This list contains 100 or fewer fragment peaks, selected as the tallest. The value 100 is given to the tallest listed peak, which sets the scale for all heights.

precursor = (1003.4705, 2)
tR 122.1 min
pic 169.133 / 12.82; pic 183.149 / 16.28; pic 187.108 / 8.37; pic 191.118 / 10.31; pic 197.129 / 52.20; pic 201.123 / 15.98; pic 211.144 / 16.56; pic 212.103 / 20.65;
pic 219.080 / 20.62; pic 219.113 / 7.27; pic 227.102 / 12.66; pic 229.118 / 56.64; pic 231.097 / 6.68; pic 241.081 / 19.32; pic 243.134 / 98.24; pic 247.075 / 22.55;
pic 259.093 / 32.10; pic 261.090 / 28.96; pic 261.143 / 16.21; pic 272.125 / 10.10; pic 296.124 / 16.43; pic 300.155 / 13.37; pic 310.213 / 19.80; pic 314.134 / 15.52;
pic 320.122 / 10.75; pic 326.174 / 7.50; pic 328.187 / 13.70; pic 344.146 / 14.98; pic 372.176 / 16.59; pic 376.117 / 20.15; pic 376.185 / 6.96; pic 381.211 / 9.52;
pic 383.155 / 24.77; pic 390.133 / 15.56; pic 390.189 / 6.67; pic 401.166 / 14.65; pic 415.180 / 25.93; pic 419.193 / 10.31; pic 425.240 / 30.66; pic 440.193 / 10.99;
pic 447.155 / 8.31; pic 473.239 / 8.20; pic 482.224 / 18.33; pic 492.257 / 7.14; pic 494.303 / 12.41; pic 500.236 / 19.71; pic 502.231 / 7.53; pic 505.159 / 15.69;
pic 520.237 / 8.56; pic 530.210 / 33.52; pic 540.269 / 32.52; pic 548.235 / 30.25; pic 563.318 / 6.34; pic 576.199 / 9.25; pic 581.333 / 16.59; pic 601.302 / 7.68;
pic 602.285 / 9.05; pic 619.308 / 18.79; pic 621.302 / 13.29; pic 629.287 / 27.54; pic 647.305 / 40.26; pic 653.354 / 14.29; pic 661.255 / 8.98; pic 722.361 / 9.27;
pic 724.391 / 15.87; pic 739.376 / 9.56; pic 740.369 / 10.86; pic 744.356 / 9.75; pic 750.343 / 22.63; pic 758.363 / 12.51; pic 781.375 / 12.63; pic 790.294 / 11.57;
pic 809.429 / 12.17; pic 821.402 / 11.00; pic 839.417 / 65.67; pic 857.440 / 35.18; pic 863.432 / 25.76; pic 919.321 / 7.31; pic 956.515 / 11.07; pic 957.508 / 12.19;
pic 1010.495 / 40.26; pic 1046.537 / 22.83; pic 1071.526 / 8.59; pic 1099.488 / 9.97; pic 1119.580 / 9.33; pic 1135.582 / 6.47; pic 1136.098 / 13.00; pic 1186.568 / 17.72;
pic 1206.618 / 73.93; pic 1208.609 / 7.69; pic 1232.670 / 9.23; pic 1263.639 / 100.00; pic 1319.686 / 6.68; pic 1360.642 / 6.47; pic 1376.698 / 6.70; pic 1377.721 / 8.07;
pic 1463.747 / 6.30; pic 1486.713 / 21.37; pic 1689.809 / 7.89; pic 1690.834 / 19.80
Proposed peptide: VEVGDFPIVDDLADMEEI, 99%
Modifications: none | Molecular formula: C88H136N18O33S | Calculated mass: 2004.9238 Da | Backbone bonds with an ion: 11 of 17 | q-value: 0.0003 | Protein: CAP-Gly domain-containing protein (SMACR_02414, A0A8S8ZE01) | Taxon: Sordaria macrospora | Measured neutral mass: 2004.926 Da
Identified fragments: 201.123 a(2), 229.118 b(2), 243.134 y(2)-H2O, 261.143 y(2), 272.125 int VGD, 300.155 int DLA, 310.213 int PIV, 320.122 int GDF, 328.187 b(3), 344.146 int DDL, 372.176 y(3)-H2O, 376.117 int DME, 390.133 int MEE, 390.189 y(3), 401.166 int EVGD, 415.180 int DDLA, 419.193 int VGDF, 425.240 int PIVD, 447.155 int ADME, 473.239 int DFPI, 482.224 b(5)-H2O, 500.236 b(5), 505.159 int DMEE, 540.269 int PIVDD, 619.308 a(6), 629.287 b(6)-H2O, 647.305 b(6), 653.354 int PIVDDL, 744.356 b(7), 857.440 b(8), 956.515 b(9), 1071.526 b(10), 1186.568 b(11)

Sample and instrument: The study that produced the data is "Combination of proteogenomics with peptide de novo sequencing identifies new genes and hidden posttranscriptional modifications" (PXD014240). The sample under study is from Sordaria macrospora. Sample details: strain: R19027 (wild type); genotype: wild type; genome: PRJNA391581; material: mycelium; time: 7 days; medium: BMM liquid medium; method: trypsin digestion, pH 8. Proteolysis: trypsin.